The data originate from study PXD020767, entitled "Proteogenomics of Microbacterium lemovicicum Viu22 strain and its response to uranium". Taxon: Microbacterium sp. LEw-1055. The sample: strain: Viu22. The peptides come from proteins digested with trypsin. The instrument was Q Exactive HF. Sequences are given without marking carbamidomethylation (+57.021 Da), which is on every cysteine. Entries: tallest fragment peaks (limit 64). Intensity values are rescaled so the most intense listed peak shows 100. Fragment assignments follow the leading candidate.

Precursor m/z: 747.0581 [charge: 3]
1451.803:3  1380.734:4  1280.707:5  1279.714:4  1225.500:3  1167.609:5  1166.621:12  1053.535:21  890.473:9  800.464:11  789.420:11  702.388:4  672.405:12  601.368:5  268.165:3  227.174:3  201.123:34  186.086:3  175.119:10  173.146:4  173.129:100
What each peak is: a2 173.129; int AN 186.086; b2 201.123; int LI 227.174; y7 702.388; y8 789.420; y9 890.473; y10 1053.535; y11 1166.621; y12 1279.714; y12 M+1 1280.707; y13 1380.734; y14 1451.803
First choice: SLANSSDIATLIYTSGSTGRPK
P(correct): 90%
Modifications: none
Chemical formula: C95H159N27O35
Mass error: +1.5 ppm
Backbone bonds with an ion: 9 of 21
Precursor neutral mass: 2238.152 Da
Residues the ladder does not order: S1-L2, A3-I8, G16-K22